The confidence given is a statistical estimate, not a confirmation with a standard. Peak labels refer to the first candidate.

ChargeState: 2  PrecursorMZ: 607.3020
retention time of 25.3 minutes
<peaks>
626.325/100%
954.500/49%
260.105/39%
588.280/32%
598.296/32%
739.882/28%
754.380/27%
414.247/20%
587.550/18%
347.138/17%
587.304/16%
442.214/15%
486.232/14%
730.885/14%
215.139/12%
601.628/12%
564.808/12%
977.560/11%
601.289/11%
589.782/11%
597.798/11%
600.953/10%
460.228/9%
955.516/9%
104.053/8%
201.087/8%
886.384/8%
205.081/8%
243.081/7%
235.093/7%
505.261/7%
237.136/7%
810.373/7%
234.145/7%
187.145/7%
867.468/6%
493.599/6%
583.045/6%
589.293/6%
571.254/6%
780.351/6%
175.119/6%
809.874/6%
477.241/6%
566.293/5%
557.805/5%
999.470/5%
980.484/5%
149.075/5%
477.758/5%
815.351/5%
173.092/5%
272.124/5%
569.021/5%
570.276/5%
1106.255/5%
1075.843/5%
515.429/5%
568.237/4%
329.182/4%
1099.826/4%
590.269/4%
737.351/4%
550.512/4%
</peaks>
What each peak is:
175.119: y1 +R
414.247: y4 +PAA
626.325: y6 +PD
754.380: y7 +Q
867.468: y8 +L
954.500: y9 +S
477.758: y9++
260.105: b2 +MQ
347.138: b3 +S
588.280: b5 +LQ
737.351: y7-NH3
243.081: b2-NH3
442.214: b4-H2O
570.276: b5-H2O
571.254: b5-NH3
598.296: precursor-H2O++
329.182: int(QSL)
104.053: immonium M
Sequence: MQSLQPDPAAR - high, 99%
Modifications: none
Formula: C50H84N16O17S
Calculated mass: 1212.5921 Da
Share of listed intensity explained: 51%
Residues the ladder does not order: M1-Q2, P6-D7, P8-A10

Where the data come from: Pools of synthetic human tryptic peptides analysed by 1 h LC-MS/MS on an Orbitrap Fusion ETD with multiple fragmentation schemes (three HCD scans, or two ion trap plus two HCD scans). Sample details: run type: standard. How were the ions fragmented? By HCD. Sample: chemically synthesised peptides.